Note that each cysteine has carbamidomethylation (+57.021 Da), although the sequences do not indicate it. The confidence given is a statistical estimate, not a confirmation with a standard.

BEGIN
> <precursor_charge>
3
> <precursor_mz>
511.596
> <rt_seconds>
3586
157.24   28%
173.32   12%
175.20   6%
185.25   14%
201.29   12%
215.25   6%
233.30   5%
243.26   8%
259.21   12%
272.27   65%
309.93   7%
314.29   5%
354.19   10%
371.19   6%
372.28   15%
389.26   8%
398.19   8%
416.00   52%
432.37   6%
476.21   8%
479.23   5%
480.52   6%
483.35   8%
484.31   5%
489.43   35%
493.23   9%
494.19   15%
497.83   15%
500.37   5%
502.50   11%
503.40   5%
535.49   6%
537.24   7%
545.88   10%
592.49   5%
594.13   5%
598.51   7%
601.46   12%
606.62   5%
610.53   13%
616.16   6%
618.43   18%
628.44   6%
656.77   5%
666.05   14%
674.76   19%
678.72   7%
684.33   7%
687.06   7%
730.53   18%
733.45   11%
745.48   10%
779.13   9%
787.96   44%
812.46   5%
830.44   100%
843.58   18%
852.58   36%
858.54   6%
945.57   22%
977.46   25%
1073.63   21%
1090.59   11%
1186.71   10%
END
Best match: ALEELFPDWKER - secure, 99%
Modifications: none | Calculated monoisotopic mass: 1531.7671 Da | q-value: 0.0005 | Source protein: Electron transfer flavoprotein-ubiquinone oxidoreductase (ETFDH, A0A6J0SL30) | Protein's organism: Pogona vitticeps | Observed mass: 1531.766 Da
Matched peaks: y6 at 830.44, y6++ at 416.00, y7++ at 489.43, a2 or y1-H2O at 157.24, y7 at 977.46, y8-NH3 or a9 at 1073.63, y10++ at 674.76, y4 at 618.43, y10-H2O++ at 666.05, b2 at 185.25, y9++ at 610.53, y9-H2O++ or y4-NH3 at 601.46, y8 at 1090.59, y5 at 733.45, y8++ at 545.88, y4++ at 309.93, y1 at 175.20, y3 at 432.37, b3 at 314.29, y6-H2O at 812.46

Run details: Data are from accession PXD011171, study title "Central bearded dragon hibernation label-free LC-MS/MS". Sample origin: Pogona vitticeps. Proteins were proteolysed with trypsin. Instrument of acquisition: Orbitrap Fusion Lumos. Fragment masses are of low resolution, good to about 0.5 m/z.